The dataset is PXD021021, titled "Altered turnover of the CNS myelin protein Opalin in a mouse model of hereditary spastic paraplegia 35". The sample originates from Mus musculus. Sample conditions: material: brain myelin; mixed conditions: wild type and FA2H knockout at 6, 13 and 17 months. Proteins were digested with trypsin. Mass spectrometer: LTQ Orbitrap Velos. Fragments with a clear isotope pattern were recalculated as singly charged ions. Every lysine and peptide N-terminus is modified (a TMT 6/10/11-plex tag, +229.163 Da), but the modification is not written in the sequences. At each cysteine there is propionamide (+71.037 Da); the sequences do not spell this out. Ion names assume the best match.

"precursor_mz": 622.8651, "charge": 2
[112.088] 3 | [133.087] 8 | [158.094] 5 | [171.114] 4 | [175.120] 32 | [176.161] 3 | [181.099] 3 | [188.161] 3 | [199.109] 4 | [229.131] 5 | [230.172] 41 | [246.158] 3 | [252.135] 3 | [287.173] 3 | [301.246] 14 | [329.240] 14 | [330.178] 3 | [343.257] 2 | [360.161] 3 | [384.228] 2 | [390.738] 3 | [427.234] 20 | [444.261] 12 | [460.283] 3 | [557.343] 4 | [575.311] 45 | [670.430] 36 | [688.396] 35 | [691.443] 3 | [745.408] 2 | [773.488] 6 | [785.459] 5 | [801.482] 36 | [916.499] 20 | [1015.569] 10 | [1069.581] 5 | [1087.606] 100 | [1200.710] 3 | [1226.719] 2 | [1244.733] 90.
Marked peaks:
175.120 → y1
246.158 → y2
444.261 → y4
557.343 → y5
670.430 → y6
785.459 → y7
916.499 → y8
329.240 → b1
460.283 → b2
575.311 → b3
688.396 → b4
801.482 → b5
158.094 → y1-NH3
229.131 → y2-NH3
330.178 → y3-NH3
427.234 → y4-NH3
384.228 → y7-H2O²⁺
301.246 → a1
773.488 → a5
1244.733 → precursor
171.114 → PT-CO internal
181.099 → PT-H2O internal
199.109 → PT internal
360.161 → MDL internal
112.088 → R-NH3 immonium
230.172 → cleaved tag
Possible identities: {"VMDLLPTAR": "99%"}
Modified residues: only the fixed ones | Calculated mass: 1243.7161 Da | Intensity explained: 75% | Bond coverage: 7 of 8 | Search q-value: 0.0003 | From protein: Voltage-gated potassium channel subunit beta-3 (Kcnab3, P97382) | Protein positions: 175-183 | Order taken from the database: P6-T7